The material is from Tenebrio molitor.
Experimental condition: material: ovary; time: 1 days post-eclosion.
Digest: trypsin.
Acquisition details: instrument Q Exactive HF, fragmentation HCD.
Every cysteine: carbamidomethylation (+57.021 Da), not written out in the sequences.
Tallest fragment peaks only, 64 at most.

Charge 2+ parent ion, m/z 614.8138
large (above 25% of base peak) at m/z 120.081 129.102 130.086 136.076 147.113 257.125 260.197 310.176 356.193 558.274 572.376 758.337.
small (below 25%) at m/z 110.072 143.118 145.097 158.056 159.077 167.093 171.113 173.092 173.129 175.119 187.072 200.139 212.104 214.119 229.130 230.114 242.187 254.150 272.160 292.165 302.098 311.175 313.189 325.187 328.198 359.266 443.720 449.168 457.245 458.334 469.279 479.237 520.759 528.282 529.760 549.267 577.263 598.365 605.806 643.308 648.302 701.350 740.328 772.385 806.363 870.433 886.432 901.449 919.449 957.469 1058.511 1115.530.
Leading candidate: LGTAKDDAFYK (99%)
Molecular formula: C56H85N13O18
Monoisotopic mass: 1227.6136 Da
Precursor mass error: -0.4 ppm
Matched intensity: 62%
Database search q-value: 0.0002
Protein match: Cadherin-related family member 1 (GEV33_013496, A0A8J6H728)
Observed mass: 1227.613 Da
Order not fixed by the main ion series: none
Matched peaks: y1-H2O+ 129.10; y1+ 147.11; imm(Y) 136.08; y2+ 310.18; y1-NH3+ 130.09; y6+ 758.34; imm(F) 120.08; y10++ 558.27; b9+ 919.45; y7+ 886.43; precursor-H2O++ 605.81; y10-H2O++ 549.27; y4+ 528.28; b8+ 772.39; y8+ 957.47; b2+ 171.11; b3+ 272.16; y9++ 529.76; y5+ 643.31; internal GT 159.08; b3-H2O+ 254.15; b4-H2O+ 325.19; b9-H2O+ 901.45; internal AK 200.14; a2+ 143.12; y3+ 457.25; b7+ 701.35; y10+ 1115.53; y8++ 479.24; y2-H2O+ 292.17; internal DDAF 449.17; internal TA-CO 145.10; y6-H2O+ 740.33; internal DDA 302.10; y9-H2O++ 520.76; internal GTA 230.11; internal DA 187.07; y9+ 1058.51; internal GTA-H2O 212.10; internal TA 173.09; y7++ 443.72